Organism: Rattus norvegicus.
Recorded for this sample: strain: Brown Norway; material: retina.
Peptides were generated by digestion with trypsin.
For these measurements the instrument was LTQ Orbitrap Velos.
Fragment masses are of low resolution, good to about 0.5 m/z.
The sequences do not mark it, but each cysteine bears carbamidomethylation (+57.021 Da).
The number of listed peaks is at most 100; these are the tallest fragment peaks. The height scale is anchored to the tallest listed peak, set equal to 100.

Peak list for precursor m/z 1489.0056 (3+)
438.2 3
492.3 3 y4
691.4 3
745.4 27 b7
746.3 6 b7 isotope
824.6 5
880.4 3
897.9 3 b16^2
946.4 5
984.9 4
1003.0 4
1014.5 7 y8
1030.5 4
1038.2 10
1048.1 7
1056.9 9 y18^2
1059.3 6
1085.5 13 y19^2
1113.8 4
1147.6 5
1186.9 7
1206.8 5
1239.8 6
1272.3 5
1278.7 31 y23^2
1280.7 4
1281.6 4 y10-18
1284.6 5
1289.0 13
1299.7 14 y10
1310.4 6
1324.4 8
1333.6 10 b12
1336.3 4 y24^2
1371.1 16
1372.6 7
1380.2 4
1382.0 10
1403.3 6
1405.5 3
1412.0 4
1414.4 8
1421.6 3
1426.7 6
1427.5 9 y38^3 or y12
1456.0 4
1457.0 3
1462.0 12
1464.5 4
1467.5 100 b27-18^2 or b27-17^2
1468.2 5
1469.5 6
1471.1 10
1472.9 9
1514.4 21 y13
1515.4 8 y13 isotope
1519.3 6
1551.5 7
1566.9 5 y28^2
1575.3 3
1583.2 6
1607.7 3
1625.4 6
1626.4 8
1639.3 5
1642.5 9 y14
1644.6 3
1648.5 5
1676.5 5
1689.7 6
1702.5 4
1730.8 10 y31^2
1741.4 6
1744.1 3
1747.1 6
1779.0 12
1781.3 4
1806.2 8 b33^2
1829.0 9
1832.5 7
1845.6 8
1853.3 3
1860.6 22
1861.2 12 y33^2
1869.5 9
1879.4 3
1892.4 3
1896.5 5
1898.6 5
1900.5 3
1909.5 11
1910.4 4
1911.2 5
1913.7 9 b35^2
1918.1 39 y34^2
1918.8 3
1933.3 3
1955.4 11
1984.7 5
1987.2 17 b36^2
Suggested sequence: KGELSDDYPSLQAM[Oxidation]GWDGTEVGSFHVQSGAWVCSQFPGYR [high]
Modified residues: oxidation on M14
Molecular formula: C197H282N52O64S2
Monoisotopic mass: 4463.9852 Da
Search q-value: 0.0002
Source protein: Beta-crystallin A4 (Cryba4, P56374)
Neutral mass: 4463.995 Da